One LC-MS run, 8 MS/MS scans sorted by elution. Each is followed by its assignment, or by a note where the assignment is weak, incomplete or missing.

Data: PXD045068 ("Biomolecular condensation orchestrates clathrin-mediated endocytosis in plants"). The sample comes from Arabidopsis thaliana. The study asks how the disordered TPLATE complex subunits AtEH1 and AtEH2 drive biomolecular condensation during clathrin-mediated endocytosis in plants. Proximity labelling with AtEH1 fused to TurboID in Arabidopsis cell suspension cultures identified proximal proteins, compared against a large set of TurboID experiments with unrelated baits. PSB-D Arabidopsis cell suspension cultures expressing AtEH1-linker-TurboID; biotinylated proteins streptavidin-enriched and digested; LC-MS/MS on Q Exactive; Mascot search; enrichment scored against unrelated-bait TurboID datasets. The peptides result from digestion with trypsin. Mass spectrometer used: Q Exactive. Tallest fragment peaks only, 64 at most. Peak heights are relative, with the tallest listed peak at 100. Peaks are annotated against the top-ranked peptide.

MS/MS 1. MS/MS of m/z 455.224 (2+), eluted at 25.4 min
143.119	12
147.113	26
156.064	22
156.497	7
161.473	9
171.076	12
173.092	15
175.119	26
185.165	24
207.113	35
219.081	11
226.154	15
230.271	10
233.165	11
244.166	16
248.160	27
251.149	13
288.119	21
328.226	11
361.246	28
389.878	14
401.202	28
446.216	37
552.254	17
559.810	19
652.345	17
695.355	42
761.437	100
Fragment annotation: -
Proposed sequence: unknown

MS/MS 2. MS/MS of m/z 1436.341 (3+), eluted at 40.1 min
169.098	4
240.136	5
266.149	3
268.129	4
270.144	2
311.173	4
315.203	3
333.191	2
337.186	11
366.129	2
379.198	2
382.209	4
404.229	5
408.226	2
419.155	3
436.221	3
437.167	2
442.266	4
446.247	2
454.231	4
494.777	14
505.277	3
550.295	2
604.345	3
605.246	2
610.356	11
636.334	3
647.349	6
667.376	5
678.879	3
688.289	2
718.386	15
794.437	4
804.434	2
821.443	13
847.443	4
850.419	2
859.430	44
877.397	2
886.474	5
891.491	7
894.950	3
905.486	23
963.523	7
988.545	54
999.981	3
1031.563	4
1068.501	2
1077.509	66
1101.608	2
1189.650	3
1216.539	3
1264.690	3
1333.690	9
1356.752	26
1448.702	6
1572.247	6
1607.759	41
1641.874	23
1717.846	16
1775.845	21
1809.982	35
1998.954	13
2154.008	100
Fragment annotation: -
Proposed sequence: unknown

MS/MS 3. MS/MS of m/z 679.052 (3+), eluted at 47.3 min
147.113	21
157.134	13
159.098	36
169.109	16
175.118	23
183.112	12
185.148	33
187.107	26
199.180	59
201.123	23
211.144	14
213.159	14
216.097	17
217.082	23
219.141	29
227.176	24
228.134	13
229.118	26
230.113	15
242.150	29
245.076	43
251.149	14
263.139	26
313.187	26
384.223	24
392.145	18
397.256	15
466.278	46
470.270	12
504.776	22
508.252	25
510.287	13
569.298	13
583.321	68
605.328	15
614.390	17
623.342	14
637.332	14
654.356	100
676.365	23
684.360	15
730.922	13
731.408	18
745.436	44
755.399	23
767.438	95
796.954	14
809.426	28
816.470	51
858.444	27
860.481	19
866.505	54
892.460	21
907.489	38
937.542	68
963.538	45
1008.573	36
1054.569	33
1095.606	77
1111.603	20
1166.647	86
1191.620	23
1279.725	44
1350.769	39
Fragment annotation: -
Proposed sequence: no peptide assigned

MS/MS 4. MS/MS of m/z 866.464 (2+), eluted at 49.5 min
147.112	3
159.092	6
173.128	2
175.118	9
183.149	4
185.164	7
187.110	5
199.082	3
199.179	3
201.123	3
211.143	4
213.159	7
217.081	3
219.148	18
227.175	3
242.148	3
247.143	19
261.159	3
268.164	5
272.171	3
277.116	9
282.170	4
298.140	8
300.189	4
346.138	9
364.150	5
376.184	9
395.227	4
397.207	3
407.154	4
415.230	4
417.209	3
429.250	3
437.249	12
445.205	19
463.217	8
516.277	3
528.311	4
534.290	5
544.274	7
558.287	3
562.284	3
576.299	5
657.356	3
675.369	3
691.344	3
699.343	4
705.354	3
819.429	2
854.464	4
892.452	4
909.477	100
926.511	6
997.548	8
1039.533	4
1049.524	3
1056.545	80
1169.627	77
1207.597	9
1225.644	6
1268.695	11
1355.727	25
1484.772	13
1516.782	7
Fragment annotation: -
Proposed sequence: no confident match

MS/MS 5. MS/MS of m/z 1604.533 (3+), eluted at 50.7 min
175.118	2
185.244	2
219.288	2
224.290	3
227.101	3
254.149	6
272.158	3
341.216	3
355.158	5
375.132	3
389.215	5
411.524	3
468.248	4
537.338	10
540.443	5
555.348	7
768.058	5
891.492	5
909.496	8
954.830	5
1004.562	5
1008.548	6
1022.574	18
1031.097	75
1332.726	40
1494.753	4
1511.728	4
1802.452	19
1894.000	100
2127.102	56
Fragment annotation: -
Proposed sequence: unknown

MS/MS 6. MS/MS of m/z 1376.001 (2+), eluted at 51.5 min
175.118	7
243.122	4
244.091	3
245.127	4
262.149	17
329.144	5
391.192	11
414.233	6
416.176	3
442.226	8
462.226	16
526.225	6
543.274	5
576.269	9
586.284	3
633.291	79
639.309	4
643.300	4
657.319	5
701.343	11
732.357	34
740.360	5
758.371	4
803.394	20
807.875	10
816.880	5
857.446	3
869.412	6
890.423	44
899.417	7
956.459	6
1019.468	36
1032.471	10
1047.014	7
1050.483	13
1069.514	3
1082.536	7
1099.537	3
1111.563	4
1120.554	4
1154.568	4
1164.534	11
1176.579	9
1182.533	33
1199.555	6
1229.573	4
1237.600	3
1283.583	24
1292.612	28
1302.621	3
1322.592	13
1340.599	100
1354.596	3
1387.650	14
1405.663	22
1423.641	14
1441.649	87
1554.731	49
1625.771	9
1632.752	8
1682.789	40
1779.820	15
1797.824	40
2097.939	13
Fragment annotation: -
Proposed sequence: unknown

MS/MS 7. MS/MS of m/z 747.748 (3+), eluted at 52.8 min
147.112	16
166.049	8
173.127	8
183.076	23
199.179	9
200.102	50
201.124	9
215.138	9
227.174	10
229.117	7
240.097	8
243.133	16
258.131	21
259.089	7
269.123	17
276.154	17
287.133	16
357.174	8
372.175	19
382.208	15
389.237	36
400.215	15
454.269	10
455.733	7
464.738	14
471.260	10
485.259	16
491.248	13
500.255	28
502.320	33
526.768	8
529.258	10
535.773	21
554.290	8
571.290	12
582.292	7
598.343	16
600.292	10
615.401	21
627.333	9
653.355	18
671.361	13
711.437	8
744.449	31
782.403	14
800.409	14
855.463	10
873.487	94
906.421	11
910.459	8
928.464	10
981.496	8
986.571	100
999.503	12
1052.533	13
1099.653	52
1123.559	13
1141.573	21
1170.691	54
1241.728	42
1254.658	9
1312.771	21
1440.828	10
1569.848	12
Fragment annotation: -
Proposed sequence: none found
Some peaks fit a peptide that may have been co-isolated: AQSIATVEQAAALIEELLLEK, charge 3, m/z 747.42; its peaks: y(1)+ 147.112, b(2)+ 200.102, y(2)+ 276.154, b(3)+ 287.133, y(3)+ 389.237, b(5)+ 471.260, y(4)+ 502.320, y(6)+ 744.449, y(7)+ 873.487, y(8)+ 986.571, y(9)+ 1099.653, y(10)+ 1170.691, y(11)+ 1241.728, y(12)+ 1312.771, y(13)+ 1440.828

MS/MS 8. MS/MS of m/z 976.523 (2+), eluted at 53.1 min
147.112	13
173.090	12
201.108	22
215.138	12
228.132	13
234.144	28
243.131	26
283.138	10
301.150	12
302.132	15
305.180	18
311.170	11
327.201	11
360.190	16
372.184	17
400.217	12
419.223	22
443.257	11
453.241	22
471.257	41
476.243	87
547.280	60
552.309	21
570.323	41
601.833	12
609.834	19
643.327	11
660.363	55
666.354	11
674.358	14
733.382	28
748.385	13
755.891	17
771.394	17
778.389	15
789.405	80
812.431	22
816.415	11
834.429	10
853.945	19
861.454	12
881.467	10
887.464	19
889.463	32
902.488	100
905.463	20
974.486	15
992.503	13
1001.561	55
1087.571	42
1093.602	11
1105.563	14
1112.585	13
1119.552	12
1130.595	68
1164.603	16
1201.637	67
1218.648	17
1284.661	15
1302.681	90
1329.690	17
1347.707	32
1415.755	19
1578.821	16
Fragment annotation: -
Proposed sequence: unknown